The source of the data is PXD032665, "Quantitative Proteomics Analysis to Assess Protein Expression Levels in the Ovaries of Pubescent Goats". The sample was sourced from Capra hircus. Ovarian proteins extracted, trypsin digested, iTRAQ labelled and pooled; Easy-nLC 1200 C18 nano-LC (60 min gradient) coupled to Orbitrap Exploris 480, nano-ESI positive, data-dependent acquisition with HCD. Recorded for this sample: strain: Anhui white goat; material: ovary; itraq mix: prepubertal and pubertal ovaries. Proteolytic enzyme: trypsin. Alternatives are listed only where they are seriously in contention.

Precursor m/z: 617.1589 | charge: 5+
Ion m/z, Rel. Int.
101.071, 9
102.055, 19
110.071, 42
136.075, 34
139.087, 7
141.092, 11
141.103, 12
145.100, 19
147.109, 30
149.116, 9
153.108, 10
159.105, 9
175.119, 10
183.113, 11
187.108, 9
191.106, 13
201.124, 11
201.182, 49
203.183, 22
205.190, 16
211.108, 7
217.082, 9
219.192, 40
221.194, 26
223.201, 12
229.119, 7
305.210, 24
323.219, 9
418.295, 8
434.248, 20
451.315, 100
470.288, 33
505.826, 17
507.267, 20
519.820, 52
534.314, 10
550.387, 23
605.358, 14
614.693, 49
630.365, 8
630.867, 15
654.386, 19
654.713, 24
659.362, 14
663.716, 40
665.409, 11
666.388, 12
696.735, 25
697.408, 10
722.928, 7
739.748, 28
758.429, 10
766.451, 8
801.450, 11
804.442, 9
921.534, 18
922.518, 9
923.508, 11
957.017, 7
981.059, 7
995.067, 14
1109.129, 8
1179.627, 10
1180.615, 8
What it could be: {"(itraq8)-SDK(itraq8)VPPPRDLQFVEVTDVK(itraq8)": "very high, 99%"}
Mods: an iTRAQ 8-plex tag on the N-terminus, an iTRAQ 8-plex tag on K3 and an iTRAQ 8-plex tag on K19
Molecular formula: C118[13C]21H229N34[15N]3O40
Mass error: -1.8 ppm
Cleavages seen: 12 of 18
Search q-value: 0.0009
Residues whose order the peaks leave open: S1-D2, P5-D9, L10-Q11
Annotation: 101.07 = immonium Q; 102.06 = immonium E; 305.21 = cleaved tag; 451.32 = y1; 470.29 = b3++; 507.27 = b2; 519.82 = b4++; 534.31 = b9+++; 550.39 = y2; 614.69 = b11+++; 663.72 = b12+++; 665.41 = y3; 696.74 = b13+++; 739.75 = b14+++; 766.45 = y4; 921.53 = b11++; 995.07 = b12++; 1109.13 = b14++